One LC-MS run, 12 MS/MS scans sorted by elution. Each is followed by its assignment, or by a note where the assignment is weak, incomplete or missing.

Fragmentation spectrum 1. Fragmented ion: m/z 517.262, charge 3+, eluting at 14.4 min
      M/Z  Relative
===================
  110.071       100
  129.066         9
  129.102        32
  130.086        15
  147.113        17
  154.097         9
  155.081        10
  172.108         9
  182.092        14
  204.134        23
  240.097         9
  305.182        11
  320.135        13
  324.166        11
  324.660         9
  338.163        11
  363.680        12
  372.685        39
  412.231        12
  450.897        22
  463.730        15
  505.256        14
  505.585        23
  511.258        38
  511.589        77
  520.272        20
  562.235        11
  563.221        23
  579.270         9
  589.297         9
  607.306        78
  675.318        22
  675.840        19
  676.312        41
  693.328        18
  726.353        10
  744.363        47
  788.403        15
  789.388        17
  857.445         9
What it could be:
1. QAPISYEQGC[Propionamide]AIAK (prob. 60%)
Peak assignments:
m/z 129.102: y1-18
m/z 130.086: y1-17
m/z 147.113: y1
m/z 172.108: a2
m/z 182.092: b2-18
m/z 372.685: y7-17^2
m/z 450.897: y12^3
m/z 511.258: prec-18^3
m/z 511.589: prec-17^3
m/z 675.840: y12^2
m/z 744.363: y7-17
m/z 789.388: b7

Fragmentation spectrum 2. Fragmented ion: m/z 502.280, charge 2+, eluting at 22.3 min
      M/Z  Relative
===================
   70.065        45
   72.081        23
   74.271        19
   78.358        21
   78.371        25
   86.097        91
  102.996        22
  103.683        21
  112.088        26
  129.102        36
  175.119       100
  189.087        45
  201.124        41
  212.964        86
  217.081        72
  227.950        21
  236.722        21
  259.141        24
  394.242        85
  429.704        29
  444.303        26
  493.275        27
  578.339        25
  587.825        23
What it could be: none found

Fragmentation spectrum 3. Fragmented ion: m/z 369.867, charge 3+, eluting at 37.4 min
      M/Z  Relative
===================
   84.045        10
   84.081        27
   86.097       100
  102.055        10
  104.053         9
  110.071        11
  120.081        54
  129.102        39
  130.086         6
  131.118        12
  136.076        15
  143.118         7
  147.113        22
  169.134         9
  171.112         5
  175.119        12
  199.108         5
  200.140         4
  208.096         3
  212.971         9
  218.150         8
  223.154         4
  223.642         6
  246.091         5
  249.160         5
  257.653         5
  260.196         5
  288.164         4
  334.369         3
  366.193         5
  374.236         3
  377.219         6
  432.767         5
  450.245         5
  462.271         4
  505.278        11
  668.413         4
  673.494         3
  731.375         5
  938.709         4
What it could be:
1. FKTPEMNIK (prob. 90%)
Explained intensity: 70%
Order not fixed by the main ion series: F1-T3, P4-E5
Peak assignments:
m/z 84.045: Imm-E-18
m/z 84.081: Imm-K-17
m/z 86.097: Imm-L/I
m/z 102.055: Imm-E
m/z 104.053: Imm-M
m/z 120.081: Imm-F
m/z 129.102: y1-18
m/z 130.086: y1-17
m/z 147.113: y1
m/z 171.112: int TP-28
m/z 199.108: int TP
m/z 246.091: int MN
m/z 260.196: y2
m/z 366.193: y6^2
m/z 374.236: y3
m/z 377.219: b3
m/z 505.278: y4
m/z 731.375: y6

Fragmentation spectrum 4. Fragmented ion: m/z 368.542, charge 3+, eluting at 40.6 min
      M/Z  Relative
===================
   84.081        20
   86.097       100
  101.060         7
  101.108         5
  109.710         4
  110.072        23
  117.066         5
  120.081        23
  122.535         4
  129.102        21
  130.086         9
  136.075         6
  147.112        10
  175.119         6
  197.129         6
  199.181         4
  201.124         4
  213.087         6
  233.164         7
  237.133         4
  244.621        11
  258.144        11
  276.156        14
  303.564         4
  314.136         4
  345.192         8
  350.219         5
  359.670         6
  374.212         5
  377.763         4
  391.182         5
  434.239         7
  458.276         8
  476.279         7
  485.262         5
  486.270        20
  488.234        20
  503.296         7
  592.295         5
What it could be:
1. KIFNIPDEK (prob. 90%)
Explained intensity: 65%
Order not fixed by the main ion series: K1-N4
Peak assignments:
m/z 84.081: Imm-K-17
m/z 86.097: Imm-L/I
m/z 101.108: a1
m/z 120.081: Imm-F
m/z 129.102: y1-18
m/z 130.086: y1-17
m/z 147.112: y1
m/z 213.087: int PD
m/z 244.621: y4^2
m/z 258.144: y2-18
m/z 276.156: y2
m/z 391.182: y3
m/z 486.270: b4-17
m/z 488.234: y4
m/z 503.296: b4

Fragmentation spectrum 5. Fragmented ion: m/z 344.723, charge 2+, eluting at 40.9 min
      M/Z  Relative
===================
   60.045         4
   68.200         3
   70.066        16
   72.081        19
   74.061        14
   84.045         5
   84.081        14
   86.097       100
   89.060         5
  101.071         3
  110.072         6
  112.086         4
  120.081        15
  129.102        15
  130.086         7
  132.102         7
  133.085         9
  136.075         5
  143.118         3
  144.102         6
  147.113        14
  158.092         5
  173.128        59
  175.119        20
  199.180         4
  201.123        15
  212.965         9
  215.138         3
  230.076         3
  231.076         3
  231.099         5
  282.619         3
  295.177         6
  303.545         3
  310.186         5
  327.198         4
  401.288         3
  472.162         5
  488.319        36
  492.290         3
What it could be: none found

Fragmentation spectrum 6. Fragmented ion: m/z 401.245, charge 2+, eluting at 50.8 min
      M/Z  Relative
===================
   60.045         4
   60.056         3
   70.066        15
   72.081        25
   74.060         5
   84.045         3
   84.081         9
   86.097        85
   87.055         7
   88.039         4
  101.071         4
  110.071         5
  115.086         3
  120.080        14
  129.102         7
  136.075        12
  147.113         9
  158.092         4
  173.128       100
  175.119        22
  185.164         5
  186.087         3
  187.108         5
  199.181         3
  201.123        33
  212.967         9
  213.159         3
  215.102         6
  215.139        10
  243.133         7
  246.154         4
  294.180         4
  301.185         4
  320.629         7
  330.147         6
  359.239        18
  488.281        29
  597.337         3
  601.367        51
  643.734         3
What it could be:
1. SLLELAR (prob. 80%)
Peak assignments:
m/z 60.045: a1
m/z 84.045: Imm-E-18
m/z 86.097: Imm-L/I
m/z 158.092: y1-17
m/z 173.128: a2
m/z 175.119: y1
m/z 201.123: b2
m/z 215.139: int LE-28
m/z 243.133: int LE
m/z 246.154: y2
m/z 301.185: y5^2
m/z 359.239: y3
m/z 488.281: y4
m/z 601.367: y5

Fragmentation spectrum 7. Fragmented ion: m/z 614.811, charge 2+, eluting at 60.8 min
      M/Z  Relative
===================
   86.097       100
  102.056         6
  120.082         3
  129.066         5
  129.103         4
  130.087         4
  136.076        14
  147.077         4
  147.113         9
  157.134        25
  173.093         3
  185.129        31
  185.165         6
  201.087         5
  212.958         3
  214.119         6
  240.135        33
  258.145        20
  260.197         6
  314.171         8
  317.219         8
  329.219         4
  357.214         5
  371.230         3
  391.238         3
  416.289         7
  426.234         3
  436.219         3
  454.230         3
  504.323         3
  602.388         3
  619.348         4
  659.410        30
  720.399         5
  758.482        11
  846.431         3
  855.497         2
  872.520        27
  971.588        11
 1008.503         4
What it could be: no confident match
A peptide near this m/z would explain some peaks: GSIVNVGSVVGLK [z=2] - y1 147.113, b3 258.145, y2 260.197, y3 317.219, b4 357.214, y4 416.289, y6 602.388, y7 659.410, y8 758.482, y9 872.520, y10 971.588

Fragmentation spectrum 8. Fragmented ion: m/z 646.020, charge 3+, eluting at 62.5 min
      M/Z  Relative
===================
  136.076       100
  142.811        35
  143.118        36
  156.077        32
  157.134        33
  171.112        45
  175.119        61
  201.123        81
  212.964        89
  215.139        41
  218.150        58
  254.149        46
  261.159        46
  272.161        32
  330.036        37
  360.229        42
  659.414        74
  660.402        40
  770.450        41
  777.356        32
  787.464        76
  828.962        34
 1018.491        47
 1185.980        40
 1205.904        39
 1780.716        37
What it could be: unassigned

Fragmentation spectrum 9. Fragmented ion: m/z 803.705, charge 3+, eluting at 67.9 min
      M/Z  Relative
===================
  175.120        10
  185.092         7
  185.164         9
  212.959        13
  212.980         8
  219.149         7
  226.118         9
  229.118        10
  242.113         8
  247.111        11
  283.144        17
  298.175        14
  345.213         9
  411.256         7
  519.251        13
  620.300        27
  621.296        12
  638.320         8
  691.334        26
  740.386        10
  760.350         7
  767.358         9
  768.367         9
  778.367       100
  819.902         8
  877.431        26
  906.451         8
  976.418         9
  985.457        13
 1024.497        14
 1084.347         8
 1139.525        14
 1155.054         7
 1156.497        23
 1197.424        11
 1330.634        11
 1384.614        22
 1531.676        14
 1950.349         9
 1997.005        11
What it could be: unassigned

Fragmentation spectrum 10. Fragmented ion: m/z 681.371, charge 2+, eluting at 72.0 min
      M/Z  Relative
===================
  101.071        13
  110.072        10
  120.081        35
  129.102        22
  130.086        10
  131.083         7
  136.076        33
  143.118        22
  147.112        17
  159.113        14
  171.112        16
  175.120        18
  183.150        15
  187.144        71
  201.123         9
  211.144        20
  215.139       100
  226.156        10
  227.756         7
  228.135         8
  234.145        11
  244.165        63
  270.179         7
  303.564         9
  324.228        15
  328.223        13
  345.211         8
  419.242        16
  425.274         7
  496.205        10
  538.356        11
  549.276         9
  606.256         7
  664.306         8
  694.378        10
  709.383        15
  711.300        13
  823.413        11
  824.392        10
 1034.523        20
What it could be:
1. ITLAVLEQEMSK (prob. 60%)
Peak assignments:
m/z 101.071: Imm-Q
m/z 129.102: y1-18
m/z 130.086: y1-17
m/z 147.112: y1
m/z 187.144: a2
m/z 215.139: b2
m/z 234.145: y2
m/z 328.223: b3
m/z 1034.523: y9

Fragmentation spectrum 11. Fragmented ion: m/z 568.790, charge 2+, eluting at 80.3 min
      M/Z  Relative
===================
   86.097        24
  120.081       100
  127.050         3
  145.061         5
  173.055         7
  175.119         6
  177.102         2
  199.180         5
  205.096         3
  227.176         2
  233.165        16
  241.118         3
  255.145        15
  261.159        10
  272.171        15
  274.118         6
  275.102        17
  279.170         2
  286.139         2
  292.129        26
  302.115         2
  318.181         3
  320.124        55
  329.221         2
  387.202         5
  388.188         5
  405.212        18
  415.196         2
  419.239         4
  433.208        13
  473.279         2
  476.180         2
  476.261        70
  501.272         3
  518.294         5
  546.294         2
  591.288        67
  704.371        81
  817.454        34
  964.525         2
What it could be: unknown

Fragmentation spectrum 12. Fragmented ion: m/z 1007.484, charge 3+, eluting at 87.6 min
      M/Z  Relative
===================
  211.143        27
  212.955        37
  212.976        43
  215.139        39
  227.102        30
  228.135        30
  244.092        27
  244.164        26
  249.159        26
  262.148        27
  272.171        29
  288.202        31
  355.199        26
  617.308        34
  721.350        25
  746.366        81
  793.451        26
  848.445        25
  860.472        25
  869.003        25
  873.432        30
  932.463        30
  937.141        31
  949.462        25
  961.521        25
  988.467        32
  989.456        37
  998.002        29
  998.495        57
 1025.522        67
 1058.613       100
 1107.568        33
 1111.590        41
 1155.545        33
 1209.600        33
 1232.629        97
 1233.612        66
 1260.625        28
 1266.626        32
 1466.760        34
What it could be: none found

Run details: The biological source of the sample is Bos taurus. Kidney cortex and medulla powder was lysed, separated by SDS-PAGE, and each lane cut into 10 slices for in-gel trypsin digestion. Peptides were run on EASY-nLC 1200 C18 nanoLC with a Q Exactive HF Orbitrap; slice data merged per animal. Recorded for this sample: strain: German Holstein; material: kidney cortex and medulla; medium: total mixed ration, 15% crude protein. Proteins were cut into peptides with trypsin. MS/MS acquired on Q Exactive HF.